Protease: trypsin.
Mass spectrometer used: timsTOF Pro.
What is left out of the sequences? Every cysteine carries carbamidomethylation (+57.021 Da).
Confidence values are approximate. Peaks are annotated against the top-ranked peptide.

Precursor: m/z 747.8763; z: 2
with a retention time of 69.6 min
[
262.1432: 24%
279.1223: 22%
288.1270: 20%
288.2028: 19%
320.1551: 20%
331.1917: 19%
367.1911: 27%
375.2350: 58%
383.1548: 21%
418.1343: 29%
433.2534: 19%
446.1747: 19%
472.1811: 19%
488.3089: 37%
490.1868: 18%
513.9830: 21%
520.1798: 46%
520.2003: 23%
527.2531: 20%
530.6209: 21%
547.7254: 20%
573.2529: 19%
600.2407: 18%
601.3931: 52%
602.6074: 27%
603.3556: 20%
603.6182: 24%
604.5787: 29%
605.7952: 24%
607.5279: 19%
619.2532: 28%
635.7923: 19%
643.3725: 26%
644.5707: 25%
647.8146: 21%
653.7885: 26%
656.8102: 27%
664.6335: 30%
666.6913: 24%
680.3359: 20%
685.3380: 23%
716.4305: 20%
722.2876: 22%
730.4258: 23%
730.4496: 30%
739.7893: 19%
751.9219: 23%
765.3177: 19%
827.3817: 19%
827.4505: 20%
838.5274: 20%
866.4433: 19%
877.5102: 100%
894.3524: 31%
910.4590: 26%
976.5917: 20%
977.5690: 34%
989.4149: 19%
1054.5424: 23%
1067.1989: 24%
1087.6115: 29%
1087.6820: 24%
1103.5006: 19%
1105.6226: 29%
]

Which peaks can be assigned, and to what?
375.2350	y3
601.3931	y5
730.4496	y6
877.5102	y7
976.5917	y8
1105.6226	y9
765.3177	b7
894.3524	b8
1087.6115	y9-18
600.2407	b6-18
418.1343	internal AGCE

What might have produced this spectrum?
TAGCEVFEILLSR (99%)

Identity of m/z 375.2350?
What appears at m/z 375.2350 is y3, namely the last 3 residues (LSR), charge 1+.

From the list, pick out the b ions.
b7 and b8.